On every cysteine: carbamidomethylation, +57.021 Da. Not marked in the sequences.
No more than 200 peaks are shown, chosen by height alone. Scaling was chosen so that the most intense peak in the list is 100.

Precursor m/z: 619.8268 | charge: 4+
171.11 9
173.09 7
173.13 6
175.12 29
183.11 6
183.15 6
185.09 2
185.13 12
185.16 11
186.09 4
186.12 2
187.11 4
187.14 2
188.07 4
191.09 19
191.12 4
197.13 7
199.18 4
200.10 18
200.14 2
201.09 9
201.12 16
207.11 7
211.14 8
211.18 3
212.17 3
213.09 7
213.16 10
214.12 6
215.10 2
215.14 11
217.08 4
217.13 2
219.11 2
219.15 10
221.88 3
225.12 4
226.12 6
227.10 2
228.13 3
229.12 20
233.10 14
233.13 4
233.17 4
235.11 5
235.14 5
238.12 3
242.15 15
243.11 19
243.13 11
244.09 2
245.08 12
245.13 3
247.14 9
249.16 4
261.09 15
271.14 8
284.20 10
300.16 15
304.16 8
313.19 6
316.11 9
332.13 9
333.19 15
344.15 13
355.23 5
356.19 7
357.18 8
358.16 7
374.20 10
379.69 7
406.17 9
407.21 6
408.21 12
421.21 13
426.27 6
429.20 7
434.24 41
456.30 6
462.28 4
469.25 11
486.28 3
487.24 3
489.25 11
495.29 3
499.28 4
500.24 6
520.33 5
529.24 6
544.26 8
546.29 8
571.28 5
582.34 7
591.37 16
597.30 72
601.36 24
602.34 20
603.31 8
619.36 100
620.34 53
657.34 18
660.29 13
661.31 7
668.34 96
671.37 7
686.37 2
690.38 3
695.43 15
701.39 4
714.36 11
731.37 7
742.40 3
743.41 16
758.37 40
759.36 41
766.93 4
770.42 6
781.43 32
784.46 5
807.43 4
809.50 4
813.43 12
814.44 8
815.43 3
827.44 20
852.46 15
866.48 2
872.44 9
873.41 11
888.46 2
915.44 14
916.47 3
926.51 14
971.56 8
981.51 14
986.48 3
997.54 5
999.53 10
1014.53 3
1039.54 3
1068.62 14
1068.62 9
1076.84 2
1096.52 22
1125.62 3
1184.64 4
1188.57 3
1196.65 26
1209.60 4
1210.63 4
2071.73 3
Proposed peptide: LGIAACAIGVAQAALDEALAYTASR (99%)
Explained intensity: 34%
Cleavages seen: 21 of 24
Species: Streptomyces rimosus
Measured neutral mass: 2475.278 Da
Identified fragments:
m/z 175.12: y1
m/z 333.19: y3
m/z 434.24: y4
m/z 597.30: y5
m/z 668.34: y6
m/z 781.43: y7
m/z 852.46: y8
m/z 981.51: y9
m/z 1096.52: y10
m/z 1209.60: y11
m/z 171.11: b2
m/z 284.20: b3
m/z 355.23: b4
m/z 426.27: b5
m/z 657.34: b7
m/z 770.42: b8
m/z 827.44: b9
m/z 926.51: b10
m/z 997.54: b11
m/z 1125.62: b12
m/z 1196.65: b13
m/z 245.13: y2-NH3
m/z 731.37: y14-H2O 2+
m/z 228.13: internal-GVA
m/z 242.15: internal-GIA
m/z 271.14: internal-AQA
m/z 300.16: internal-ALD
m/z 313.19: internal-GIAA
m/z 316.11: internal-DEA
m/z 356.19: internal-GVAQ
m/z 358.16: internal-LDE
m/z 429.20: internal-ALDE

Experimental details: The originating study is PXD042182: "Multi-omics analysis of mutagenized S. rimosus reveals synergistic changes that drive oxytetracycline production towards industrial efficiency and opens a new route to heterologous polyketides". This one is from Streptomyces rimosus subsp. rimosus. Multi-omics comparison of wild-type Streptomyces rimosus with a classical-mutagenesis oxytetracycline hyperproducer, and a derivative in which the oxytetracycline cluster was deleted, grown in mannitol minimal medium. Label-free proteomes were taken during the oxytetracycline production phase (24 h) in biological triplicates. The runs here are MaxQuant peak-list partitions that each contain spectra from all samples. Recorded for this sample: material: cells. Digested with trypsin. Analysis was carried out on Q Exactive HF. Fragment peaks have been charge-reduced to 1+ wherever their charge could be determined.